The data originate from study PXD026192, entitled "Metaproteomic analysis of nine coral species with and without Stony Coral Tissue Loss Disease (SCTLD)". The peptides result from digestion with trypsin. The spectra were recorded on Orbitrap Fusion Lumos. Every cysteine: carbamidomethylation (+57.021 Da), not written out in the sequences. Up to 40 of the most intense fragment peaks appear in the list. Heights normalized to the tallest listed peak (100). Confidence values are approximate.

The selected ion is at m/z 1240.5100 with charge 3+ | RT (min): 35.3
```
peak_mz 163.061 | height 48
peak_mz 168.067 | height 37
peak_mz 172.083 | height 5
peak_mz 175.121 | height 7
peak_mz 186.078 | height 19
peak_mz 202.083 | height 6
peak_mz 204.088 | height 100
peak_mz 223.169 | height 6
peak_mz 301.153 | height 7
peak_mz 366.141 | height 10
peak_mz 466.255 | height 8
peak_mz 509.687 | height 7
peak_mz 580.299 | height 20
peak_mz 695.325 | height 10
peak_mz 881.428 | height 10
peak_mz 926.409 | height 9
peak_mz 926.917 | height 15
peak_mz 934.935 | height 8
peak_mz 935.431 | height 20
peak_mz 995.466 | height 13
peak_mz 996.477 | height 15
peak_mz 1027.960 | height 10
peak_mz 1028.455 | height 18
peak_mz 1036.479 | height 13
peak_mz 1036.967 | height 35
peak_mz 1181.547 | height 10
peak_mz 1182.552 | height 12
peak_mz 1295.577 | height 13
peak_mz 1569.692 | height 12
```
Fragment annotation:
- HexNAc-2H2O, 168.067
- y1, 175.121
- HexNAc-H2O, 186.078
- b2, 202.083
- HexNAc, 204.088
- b3, 301.153
- HexHexNAc, 366.141
- y4, 466.255
- y5, 580.299
- y6, 695.325
- y8, 881.428
- Y0++, 934.935
- y9, 995.466
- y9 13C, 996.477
- Y1++, 1036.479
- y10, 1181.547
- y10 13C, 1182.552
ID: SNVSWNWNSVDNGPHR plus an N-glycan near 1851 Da; its composition is open
Match probability: 90%